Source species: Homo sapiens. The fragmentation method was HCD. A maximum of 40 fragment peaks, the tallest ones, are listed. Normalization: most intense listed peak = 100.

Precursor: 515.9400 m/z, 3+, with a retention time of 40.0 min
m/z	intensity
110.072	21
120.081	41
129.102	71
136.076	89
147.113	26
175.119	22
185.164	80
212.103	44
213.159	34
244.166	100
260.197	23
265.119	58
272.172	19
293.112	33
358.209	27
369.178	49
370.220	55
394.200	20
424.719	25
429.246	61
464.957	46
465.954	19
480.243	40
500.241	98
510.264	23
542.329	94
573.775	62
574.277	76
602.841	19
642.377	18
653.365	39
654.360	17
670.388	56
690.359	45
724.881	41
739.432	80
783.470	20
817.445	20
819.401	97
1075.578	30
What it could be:
- PNMKYELQLANPK	secure, 99%
Modifications: none | Elemental formula: C69H112N18O20S | Protein match: Pre-mRNA-processing-splicing factor 8 (PRPF8, Q6P2Q9) | Residues: 2290-2302 | Neutral mass: 1544.798 Da | Order not shown by the fragments: M3-K4, Y5-E6
Interpreted peaks: y1-H2O+ at 129.102; imm Y at 136.076; y1+ at 147.113; b2+ at 212.103; y2+ at 244.166; y3+ at 358.209; y4+ at 429.246; precursor-NH3+++ at 510.264; y5+ at 542.329; y6-NH3+ at 653.365; y6+ at 670.388; y12++ at 724.881; y7+ at 783.470; y9+ at 1075.578